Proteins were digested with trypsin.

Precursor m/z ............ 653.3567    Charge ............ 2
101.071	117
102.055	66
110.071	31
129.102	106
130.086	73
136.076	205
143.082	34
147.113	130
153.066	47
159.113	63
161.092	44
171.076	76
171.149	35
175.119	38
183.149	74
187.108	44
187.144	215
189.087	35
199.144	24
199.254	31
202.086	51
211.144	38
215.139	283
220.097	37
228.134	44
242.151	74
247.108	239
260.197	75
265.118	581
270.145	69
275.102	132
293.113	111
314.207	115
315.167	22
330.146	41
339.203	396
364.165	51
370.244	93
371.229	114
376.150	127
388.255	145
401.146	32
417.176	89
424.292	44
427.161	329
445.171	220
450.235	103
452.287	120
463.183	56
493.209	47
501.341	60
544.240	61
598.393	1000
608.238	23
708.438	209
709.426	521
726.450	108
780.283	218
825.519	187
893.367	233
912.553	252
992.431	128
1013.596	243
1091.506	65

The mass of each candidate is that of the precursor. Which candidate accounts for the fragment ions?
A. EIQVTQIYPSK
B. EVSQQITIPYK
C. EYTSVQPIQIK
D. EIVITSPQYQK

C. Series b and y, matched ions: 1 for A, 1 for B, 10 for C and 1 for D.

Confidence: 99%
Peak annotations: 101.071 imm Q, 102.055 a1, 129.102 y1-H2O, 130.086 y1-NH3, 136.076 imm Y, 147.113 y1, 159.113 int SV-CO, 161.092 int TS-CO, 171.076 int TS-H2O, 183.149 int PI-CO, 187.108 int SV, 189.087 int TS, 211.144 int PI, 228.134 int VQ, 242.151 int IQ, 260.197 y2, 265.118 a2, 275.102 b2-H2O, 293.113 b2, 315.167 int SVQ, 339.203 int QPI, 370.244 y3-H2O, 371.229 y3-NH3, 376.150 b3-H2O, 388.255 y3, 452.287 int PIQI, 463.183 b4-H2O, 501.341 y4, 598.393 y5, 709.426 y6-NH3, 726.450 y6, 825.519 y7, 912.553 y8, 1013.596 y9
Another precursor seems to contribute: TLVVLGDDEC[Carbamidomethyl]GK, 2+, precursor 653.32. Ions: 215.139 b2, 314.207 b3, 364.165 y3, 493.209 y4, 608.238 y5, 780.283 y7, 893.367 y8, 992.431 y9, 1091.506 y10